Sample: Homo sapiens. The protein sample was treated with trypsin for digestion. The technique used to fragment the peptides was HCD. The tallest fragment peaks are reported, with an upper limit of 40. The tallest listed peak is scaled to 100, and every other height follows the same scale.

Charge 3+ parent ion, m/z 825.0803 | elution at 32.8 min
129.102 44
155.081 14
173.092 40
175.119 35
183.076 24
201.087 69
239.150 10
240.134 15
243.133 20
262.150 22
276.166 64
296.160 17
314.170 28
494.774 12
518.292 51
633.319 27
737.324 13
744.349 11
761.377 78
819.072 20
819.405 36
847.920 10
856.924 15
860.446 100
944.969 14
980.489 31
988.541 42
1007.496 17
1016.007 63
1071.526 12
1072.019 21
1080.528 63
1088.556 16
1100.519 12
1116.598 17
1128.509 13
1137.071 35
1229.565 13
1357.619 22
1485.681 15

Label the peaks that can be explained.
a2 at 173.092 | y1 at 175.119 | b2-H2O at 183.076 | b2 at 201.087 | internal LE at 243.133 | y2 at 276.166 | b3-H2O at 296.160 | b3 at 314.170 | y8++ at 494.774 | y4 at 518.292 | y5 at 633.319 | y6-NH3 at 744.349 | y6 at 761.377 | parent-H2O+++ at 819.072 | parent-NH3+++ at 819.405 | b15-H2O++ at 847.920 | b15++ at 856.924 | y7 at 860.446 | y15++ at 944.969 | y16++ at 980.489 | y8 at 988.541 | y17-NH3++ at 1007.496 | y17++ at 1016.007 | y18-H2O++ at 1071.526 | y18-NH3++ at 1072.019 | y18++ at 1080.528 | a10 at 1100.519 | y9 at 1116.598 | b10 at 1128.509 | y19++ at 1137.071 | b11 at 1229.565 | b12 at 1357.619 | b13 at 1485.681

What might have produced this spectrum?
- EALEAAEREETQQKVQDLETR	0.99

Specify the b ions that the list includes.
b2, b3, b10, b11, b12, b13 and b15.

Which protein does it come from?
Homer protein homolog 3 (HOMER3, Q9NSC5), residues 283 to 303.